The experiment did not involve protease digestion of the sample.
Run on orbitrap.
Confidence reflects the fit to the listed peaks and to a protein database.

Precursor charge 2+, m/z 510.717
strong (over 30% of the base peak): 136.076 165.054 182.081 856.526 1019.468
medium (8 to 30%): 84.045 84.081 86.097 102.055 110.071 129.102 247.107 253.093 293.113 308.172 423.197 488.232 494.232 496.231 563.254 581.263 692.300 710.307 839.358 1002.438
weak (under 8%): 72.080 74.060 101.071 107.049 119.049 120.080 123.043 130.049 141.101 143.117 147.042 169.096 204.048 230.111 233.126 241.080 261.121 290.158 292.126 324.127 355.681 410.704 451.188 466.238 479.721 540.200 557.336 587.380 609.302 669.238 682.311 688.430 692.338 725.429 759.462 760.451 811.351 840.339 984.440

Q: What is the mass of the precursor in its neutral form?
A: Computed: 1019.419 Da. Method: (m/z − 1.00728) × 2.

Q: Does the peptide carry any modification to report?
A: No, nothing to report.

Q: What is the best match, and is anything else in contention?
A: AVHDASEEY - very high, 99%

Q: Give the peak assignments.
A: 72.08 = imm. V, 84.05 = imm. E-18, 102.06 = imm. E, 110.07 = imm. H, 136.08 = imm. Y, 143.12 = a2, 182.08 = y1, 253.09 = internal HD, 290.16 = b3-18, 293.11 = y2-18, 308.17 = b3, 324.13 = internal HDA, 423.20 = b4, 466.24 = a5, 494.23 = b5, 563.25 = b6-18, 581.26 = b6, 682.31 = a7, 692.30 = b7-18, 710.31 = b7, 811.35 = a8, 839.36 = b8